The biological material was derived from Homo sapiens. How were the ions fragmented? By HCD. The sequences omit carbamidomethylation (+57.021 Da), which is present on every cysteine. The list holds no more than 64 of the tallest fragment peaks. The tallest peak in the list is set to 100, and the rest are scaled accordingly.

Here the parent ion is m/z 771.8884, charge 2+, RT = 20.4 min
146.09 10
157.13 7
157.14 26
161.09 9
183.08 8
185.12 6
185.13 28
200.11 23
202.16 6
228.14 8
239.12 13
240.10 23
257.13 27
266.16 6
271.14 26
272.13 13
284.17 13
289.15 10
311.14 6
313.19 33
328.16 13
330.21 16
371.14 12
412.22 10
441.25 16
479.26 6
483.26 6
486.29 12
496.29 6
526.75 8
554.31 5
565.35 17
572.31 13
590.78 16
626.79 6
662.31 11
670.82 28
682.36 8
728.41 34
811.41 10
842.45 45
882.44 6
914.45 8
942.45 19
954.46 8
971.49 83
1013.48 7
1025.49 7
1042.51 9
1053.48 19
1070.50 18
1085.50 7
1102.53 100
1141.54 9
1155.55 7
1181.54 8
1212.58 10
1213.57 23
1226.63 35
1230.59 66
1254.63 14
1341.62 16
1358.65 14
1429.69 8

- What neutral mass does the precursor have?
  1541.762 Da; that is (m/z − 1.00728) times 2.

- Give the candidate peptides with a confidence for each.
  - LAQQMENRPSVQAA: 0.99

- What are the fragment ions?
  a2: 157.14
y2: 161.09
b2: 185.13
internal QQ: 257.13
y3-H2O: 271.14
y3-NH3: 272.13
y3: 289.15
b3: 313.19
internal AQQ: 328.16
internal PSVQ: 412.22
b4: 441.25
internal PSVQA: 483.26
y6: 572.31
y12-H2O^2+: 670.82
y7: 728.41
y8: 842.45
y10-NH3: 1085.50
y10: 1102.53
b10: 1155.55
y11-H2O: 1212.58
y11-NH3: 1213.57
a11: 1226.63
y11: 1230.59
b11: 1254.63
y12-NH3: 1341.62
y12: 1358.65
y13: 1429.69

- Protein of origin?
  Chromatin target of PRMT1 protein (CHTOP, Q9Y3Y2), residues 55 to 68.

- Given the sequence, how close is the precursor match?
  We calculate m/z 771.8883, so the error is +0.1 ppm.

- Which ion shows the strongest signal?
  The peak at m/z 1102.53 is y10: the last 10 residues (MENRPSVQAA), charge 1+.

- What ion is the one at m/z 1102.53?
  For m/z 1102.53, the assignment is y10: the last 10 residues (MENRPSVQAA), charge 1+.